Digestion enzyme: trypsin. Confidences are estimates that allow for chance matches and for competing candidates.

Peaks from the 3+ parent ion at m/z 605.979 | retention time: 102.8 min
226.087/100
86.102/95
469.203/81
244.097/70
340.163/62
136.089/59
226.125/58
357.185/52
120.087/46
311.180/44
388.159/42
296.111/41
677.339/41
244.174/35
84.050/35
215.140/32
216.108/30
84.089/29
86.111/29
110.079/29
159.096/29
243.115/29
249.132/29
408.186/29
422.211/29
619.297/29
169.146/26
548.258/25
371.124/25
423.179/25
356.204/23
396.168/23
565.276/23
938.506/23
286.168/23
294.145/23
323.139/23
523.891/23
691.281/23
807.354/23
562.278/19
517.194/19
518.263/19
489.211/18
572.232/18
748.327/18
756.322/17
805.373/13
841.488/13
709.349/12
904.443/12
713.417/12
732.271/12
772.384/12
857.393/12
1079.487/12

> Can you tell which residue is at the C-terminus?
K (lysine).

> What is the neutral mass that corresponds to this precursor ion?
Take the m/z, subtract 1.00728, multiply what remains by 3, and you get 1814.915 Da.

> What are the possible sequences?
ENLC(+57.02)YVVPQNELLPK
ID confidence: 99%

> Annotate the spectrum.
216.11 = a2+ | 226.09 = b2-H2O+ | 244.10 = b2+ | 244.17 = y2+ | 340.16 = b3-NH3+ | 357.19 = b3+ | 423.18 = int. C(+57.02)YV | 469.20 = int. PQNE | 489.21 = a4+ | 517.19 = b4+ | 713.42 = y6+ | 841.49 = y7+ | 938.51 = y8+

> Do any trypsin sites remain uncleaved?
Count: 0.

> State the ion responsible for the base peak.
You are looking at b2-H2O+ at m/z 226.087, which corresponds to the first 2 residues (EN), charge 1+ after loss of water.